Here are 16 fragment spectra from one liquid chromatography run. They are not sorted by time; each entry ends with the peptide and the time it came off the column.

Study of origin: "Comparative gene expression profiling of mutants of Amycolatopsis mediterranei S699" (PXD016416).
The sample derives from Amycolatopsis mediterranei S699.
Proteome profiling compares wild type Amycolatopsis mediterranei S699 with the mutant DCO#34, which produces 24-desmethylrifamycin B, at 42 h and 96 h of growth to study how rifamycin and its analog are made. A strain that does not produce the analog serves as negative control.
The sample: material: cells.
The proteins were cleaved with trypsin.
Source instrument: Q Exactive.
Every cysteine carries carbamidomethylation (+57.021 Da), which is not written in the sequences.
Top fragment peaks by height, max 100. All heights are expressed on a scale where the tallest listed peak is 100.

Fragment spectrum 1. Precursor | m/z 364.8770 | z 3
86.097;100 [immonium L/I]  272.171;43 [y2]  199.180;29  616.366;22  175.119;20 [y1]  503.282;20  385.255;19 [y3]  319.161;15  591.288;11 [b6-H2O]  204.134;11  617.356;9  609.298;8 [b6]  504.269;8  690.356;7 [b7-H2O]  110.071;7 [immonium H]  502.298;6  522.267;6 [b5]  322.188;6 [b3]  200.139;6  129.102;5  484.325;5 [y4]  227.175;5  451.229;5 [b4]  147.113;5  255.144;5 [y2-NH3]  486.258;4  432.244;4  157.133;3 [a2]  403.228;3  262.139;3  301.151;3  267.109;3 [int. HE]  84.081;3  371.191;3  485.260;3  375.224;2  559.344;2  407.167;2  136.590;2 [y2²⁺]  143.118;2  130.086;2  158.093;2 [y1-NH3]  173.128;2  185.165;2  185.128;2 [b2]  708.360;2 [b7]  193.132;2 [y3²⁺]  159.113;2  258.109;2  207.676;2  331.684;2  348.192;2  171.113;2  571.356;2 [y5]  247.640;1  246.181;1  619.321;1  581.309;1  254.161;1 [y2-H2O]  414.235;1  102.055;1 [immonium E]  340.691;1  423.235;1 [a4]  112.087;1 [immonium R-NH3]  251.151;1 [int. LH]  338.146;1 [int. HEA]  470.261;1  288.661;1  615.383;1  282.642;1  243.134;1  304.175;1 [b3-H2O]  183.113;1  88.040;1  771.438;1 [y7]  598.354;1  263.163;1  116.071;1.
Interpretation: ALHEASVLPR (prob. 0.99)
Probably mixed in: IIALDGK, 2+, precursor 365.23. Ions: y1 147.113, y2 204.134, b2 227.175, y3 319.161, y4 432.244, y5 503.282, y6 616.366
tR = 30.7 min

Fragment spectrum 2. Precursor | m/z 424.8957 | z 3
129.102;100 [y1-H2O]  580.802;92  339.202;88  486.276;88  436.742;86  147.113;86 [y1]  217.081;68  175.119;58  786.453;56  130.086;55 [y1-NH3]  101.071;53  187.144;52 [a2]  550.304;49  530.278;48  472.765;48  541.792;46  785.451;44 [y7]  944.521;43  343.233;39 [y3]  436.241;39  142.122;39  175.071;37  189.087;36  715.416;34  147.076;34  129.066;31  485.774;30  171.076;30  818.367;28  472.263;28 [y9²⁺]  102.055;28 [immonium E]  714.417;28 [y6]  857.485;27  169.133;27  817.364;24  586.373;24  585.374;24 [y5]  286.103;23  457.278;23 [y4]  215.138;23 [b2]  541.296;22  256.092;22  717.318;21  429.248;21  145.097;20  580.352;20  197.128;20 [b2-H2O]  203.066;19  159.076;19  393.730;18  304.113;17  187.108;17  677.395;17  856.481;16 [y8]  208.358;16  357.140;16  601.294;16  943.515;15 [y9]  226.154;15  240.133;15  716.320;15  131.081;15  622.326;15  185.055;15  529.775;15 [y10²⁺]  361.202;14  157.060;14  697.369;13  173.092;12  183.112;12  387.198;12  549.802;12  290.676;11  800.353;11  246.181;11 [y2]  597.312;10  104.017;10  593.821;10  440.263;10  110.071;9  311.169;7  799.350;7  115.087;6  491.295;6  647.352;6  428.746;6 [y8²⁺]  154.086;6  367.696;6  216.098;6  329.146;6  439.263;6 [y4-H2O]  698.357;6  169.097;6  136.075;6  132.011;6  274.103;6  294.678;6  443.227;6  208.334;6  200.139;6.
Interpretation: ITDSAAEKNPVK (prob. 0.90)
tR = 23.6 min

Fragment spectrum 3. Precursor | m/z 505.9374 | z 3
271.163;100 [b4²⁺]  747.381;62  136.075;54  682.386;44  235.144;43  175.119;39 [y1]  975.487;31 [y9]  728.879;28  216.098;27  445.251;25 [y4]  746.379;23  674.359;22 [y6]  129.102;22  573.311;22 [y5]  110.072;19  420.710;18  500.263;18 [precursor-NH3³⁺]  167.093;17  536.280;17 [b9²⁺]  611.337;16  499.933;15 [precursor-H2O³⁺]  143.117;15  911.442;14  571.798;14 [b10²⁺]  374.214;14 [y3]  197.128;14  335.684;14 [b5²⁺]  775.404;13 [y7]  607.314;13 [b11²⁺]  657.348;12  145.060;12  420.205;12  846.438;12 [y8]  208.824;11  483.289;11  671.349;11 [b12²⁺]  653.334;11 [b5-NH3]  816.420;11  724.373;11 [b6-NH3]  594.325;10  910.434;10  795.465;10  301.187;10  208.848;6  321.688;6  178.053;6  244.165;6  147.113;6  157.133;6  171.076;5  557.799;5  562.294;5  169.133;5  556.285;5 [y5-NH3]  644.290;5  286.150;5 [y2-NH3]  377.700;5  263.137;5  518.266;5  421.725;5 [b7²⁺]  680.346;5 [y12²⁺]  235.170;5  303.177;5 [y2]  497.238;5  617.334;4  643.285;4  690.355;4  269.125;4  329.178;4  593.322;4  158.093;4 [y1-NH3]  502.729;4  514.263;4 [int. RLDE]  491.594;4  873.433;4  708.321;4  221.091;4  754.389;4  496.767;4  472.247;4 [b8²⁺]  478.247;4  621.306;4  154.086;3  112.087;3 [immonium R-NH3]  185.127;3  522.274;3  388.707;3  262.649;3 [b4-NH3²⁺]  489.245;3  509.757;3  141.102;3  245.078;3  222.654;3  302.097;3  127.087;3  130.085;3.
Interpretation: RRLDEATTQAAQR (prob. 0.99)
tR = 24.2 min

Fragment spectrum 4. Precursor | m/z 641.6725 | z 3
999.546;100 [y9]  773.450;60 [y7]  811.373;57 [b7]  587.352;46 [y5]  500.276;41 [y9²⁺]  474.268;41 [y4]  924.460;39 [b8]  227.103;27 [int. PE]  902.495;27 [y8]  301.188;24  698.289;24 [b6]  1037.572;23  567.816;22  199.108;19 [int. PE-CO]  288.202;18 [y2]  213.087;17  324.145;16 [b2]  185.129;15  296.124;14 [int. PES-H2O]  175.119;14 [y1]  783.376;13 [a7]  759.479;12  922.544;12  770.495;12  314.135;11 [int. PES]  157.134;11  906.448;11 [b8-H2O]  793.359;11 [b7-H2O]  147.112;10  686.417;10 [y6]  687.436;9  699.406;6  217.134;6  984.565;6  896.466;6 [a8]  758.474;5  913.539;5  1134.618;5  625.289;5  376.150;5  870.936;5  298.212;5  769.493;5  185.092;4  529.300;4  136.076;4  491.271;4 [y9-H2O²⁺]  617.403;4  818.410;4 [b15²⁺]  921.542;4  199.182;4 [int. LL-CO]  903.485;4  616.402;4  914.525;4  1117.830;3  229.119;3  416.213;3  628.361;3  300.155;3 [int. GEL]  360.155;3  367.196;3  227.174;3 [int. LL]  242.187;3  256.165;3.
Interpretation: WHSTGELLPESVLGELR (prob. 0.99)
tR = 51.4 min

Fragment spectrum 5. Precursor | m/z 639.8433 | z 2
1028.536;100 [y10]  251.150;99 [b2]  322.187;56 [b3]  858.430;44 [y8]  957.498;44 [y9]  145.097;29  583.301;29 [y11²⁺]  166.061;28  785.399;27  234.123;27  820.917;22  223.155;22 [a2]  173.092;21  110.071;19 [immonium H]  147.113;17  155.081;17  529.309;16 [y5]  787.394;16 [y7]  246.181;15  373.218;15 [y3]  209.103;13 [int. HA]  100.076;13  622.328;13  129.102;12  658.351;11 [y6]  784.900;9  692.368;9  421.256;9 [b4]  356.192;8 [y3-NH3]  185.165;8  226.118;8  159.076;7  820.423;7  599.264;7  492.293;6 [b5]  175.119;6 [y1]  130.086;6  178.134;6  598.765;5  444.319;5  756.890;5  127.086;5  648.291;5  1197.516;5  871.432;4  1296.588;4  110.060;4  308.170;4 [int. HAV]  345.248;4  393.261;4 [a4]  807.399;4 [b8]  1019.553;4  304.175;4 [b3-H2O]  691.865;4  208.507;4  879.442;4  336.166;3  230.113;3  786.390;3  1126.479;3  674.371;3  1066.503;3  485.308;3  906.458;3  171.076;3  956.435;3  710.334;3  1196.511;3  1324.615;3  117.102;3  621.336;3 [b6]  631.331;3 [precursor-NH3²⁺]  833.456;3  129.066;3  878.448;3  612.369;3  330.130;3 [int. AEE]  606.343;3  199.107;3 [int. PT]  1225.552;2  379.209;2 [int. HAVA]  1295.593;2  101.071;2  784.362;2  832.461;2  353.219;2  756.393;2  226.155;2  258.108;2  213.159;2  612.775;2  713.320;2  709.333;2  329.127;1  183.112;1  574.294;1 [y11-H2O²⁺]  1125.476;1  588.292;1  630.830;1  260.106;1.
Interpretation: LHAVAEEGVPTR (prob. 0.99)
tR = 28.6 min

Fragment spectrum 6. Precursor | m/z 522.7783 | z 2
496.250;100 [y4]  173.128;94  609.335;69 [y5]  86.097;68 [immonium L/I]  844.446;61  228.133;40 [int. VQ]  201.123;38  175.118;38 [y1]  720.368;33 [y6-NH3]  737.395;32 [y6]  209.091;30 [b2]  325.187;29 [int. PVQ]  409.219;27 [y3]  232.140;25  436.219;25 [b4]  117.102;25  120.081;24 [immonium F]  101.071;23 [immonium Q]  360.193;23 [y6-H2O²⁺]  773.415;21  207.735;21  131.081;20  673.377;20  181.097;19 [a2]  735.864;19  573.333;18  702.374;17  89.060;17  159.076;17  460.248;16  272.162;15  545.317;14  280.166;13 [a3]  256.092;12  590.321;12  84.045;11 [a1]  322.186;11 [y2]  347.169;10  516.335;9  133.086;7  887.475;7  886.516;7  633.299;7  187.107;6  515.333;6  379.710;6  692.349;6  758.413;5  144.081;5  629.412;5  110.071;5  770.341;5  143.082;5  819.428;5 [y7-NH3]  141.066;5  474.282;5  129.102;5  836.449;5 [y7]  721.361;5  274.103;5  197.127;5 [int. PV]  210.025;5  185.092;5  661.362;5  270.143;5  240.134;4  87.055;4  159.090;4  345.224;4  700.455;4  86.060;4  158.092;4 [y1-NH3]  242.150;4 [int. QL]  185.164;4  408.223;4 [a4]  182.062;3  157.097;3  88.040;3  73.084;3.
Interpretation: [Gln->pyro-Glu]-QPVQLSSFR (prob. 0.99)
Probably mixed in: SIAAELIDGR, 2+, precursor 522.79. Ions: b2 201.123, y2 232.140, b3 272.162, y3 347.169, y4 460.248, y5 573.333, y6 702.374, y7 773.415, y8 844.446
tR = 51.2 min

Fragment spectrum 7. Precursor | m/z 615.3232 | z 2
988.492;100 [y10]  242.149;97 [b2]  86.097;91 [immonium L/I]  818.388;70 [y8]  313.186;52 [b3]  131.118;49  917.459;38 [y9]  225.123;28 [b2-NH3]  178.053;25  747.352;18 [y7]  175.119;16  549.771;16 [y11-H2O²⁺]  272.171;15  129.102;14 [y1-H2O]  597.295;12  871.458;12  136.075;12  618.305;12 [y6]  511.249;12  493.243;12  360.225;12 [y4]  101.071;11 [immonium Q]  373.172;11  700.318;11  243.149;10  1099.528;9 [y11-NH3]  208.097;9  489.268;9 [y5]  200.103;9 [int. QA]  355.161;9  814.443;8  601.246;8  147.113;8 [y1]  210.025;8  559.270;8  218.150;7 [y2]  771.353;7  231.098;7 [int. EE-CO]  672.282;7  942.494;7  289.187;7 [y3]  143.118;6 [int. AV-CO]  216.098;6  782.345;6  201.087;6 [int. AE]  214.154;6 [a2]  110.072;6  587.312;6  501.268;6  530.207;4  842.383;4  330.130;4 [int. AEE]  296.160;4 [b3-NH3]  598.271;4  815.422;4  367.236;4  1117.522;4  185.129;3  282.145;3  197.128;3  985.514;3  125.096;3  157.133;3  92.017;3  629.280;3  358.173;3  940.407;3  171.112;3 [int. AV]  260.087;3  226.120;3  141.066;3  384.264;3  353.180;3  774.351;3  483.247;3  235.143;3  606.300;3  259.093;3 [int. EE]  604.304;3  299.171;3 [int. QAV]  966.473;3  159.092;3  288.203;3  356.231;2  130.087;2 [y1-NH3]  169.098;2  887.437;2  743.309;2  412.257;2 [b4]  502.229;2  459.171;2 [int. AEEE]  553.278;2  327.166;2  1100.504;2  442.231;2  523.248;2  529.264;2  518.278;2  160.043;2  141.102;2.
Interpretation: LQAVAEEEAAAK (prob. 0.99)
tR = 29.1 min

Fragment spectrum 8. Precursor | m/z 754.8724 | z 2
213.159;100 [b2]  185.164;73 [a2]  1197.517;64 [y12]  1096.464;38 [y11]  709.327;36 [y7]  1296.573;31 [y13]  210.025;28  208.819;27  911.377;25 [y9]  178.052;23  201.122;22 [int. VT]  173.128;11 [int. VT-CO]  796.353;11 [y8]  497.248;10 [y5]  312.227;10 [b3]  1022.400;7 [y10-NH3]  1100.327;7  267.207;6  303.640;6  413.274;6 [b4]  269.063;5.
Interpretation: LVVTGQDSPDHGGNL (prob. 0.99)
tR = 34.6 min

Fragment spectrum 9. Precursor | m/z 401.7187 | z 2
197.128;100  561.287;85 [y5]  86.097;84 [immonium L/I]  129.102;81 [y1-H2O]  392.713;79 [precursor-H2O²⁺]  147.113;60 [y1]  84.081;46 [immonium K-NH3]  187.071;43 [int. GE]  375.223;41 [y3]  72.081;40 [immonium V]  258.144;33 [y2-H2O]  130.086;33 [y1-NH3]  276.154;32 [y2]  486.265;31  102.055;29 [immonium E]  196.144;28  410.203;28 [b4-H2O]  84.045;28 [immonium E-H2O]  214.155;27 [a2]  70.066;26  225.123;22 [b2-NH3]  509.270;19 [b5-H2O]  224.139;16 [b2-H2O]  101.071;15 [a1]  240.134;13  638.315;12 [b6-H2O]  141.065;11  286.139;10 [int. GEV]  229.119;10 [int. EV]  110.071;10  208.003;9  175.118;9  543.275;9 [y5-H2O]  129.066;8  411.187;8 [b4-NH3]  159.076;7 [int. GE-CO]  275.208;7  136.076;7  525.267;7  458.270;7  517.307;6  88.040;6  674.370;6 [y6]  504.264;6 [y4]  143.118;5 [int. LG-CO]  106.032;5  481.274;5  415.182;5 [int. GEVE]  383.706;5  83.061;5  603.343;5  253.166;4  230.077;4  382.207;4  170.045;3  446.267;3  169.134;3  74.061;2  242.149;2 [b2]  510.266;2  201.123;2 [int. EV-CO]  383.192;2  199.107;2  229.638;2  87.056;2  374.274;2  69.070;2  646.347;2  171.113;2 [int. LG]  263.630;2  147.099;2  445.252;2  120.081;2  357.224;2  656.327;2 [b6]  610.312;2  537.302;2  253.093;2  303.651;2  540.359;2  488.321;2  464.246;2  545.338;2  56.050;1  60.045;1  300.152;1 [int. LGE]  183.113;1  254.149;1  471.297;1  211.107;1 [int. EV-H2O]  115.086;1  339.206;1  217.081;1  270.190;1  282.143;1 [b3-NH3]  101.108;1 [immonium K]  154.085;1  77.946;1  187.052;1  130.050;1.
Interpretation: QLGEVEK (prob. 0.99)
Probably mixed in: LRSEIDNVKK, 3+, precursor 401.23. Ions: b2 270.190, y2 275.208, b3 357.224, y3 374.274, b4 486.265, y4 488.321, y5 603.343
tR = 23.8 min

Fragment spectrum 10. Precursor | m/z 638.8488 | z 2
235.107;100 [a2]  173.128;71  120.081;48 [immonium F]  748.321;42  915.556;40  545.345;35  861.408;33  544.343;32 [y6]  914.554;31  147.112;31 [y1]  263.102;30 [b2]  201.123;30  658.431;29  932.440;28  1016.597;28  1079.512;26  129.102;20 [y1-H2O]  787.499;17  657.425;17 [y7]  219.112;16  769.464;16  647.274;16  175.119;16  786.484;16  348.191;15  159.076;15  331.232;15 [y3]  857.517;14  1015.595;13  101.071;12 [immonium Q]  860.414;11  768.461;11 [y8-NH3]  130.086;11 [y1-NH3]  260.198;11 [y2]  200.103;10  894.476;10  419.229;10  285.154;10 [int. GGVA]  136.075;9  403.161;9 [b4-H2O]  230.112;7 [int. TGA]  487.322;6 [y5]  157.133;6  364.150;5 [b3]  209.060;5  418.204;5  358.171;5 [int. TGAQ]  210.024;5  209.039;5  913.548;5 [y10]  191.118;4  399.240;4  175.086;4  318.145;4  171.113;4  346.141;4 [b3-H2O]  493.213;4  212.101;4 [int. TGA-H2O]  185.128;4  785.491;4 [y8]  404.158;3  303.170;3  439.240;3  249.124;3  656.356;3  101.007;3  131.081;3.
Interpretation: DFTGAQLGGVAIK (prob. 0.99)
tR = 49.3 min

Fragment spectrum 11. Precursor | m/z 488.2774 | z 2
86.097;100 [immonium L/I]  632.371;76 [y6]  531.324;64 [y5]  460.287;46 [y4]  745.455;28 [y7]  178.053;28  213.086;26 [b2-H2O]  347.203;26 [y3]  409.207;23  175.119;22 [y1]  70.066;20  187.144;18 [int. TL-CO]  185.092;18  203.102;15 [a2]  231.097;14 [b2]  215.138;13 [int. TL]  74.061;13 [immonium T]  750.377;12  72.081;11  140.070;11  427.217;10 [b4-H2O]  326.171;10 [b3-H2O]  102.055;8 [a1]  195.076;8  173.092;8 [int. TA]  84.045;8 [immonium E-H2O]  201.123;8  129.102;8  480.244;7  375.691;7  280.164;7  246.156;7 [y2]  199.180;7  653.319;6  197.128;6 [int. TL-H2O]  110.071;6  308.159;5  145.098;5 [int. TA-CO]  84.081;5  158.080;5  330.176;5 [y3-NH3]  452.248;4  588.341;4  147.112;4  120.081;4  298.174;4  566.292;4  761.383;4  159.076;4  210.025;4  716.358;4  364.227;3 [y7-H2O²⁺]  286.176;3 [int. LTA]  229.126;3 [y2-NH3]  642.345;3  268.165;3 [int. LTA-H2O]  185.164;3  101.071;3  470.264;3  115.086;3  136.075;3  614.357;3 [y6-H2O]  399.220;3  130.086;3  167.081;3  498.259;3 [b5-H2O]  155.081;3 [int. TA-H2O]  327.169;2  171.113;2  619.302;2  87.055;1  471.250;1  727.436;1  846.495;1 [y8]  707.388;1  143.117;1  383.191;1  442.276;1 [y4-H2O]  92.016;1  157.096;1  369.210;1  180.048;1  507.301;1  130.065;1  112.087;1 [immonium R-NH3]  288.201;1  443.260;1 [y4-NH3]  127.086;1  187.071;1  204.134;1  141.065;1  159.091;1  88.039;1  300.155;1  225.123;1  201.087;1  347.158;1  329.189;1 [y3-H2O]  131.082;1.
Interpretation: ETLTALTAR (prob. 0.99)
tR = 41.2 min

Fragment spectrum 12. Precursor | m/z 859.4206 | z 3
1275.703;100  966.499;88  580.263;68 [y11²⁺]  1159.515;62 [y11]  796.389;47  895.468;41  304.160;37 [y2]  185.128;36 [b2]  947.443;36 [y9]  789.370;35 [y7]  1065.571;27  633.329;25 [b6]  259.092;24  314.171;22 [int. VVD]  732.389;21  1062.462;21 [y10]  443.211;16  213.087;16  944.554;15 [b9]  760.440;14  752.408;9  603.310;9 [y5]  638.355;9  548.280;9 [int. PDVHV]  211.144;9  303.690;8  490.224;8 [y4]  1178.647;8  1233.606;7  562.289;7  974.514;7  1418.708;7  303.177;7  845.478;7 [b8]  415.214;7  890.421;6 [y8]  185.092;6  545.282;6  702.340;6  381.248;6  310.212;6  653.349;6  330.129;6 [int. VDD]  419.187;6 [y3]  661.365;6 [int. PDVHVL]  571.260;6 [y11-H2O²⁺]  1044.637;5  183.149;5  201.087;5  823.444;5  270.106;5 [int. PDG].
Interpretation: ALPDVHVLVVDDGSPDGTGELADER (prob. 0.99)
tR = 47.0 min

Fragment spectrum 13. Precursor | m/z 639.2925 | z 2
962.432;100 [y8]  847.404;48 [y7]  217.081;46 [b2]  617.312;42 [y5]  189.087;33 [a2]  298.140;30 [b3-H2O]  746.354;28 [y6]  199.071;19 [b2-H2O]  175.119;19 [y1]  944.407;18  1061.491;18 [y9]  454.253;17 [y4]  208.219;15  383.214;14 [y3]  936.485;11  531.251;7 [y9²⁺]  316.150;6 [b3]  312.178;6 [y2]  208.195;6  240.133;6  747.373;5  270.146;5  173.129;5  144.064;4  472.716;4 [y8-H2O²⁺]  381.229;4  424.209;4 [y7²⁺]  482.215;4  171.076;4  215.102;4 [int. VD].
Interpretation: DTVDTEYAAHR (prob. 0.99)
tR = 26.3 min

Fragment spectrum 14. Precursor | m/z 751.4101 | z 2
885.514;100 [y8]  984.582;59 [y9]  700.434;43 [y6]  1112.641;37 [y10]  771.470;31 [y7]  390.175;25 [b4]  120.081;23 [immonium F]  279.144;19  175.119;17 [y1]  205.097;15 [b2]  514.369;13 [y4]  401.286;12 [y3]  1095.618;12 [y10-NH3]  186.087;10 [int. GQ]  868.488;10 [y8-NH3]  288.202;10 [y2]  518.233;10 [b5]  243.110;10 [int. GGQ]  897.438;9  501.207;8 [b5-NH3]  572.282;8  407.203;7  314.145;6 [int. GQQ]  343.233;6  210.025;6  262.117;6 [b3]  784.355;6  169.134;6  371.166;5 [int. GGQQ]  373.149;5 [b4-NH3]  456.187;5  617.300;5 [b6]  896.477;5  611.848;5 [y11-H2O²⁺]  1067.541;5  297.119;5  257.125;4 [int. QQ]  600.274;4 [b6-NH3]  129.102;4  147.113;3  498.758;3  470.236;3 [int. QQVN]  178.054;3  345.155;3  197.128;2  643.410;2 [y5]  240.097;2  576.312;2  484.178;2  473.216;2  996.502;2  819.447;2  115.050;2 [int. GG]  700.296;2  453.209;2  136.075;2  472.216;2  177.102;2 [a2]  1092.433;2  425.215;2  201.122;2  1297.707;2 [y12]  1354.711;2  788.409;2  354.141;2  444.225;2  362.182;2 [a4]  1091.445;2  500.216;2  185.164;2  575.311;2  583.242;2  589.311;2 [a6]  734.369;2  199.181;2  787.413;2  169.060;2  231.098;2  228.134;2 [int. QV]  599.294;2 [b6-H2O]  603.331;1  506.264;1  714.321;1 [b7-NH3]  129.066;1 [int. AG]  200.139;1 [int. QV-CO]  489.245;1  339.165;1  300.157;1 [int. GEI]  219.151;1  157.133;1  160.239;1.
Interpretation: FGGQQVNAGEILIR (prob. 0.99)
tR = 52.3 min

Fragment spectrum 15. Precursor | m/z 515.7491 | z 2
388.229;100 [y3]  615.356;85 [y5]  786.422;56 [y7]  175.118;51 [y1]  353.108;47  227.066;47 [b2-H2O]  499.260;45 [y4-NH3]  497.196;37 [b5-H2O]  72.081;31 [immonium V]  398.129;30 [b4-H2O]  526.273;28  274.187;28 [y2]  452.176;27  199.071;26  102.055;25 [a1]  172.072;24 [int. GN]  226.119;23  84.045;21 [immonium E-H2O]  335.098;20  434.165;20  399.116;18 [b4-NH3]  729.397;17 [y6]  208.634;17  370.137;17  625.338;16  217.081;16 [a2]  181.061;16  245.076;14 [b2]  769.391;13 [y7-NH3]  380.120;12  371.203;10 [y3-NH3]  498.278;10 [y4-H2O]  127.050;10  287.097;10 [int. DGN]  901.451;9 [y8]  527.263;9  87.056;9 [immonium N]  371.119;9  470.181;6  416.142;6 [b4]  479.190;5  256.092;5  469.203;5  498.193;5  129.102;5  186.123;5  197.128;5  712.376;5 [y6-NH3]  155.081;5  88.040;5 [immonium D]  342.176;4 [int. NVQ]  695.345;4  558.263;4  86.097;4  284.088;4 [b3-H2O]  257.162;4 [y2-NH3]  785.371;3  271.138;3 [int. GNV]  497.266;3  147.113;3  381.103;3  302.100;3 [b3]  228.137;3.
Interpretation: EDGNVQNVR (prob. 0.99)
tR = 22.2 min

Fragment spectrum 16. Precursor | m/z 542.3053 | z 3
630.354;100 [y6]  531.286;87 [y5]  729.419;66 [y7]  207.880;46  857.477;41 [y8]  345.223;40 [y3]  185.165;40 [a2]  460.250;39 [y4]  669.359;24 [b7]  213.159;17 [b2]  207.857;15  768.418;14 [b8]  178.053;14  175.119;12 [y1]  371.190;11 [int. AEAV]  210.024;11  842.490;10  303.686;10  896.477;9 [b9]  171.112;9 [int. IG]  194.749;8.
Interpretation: VIGQAEAVQVVADAVR (prob. 0.99)
tR = 48.5 min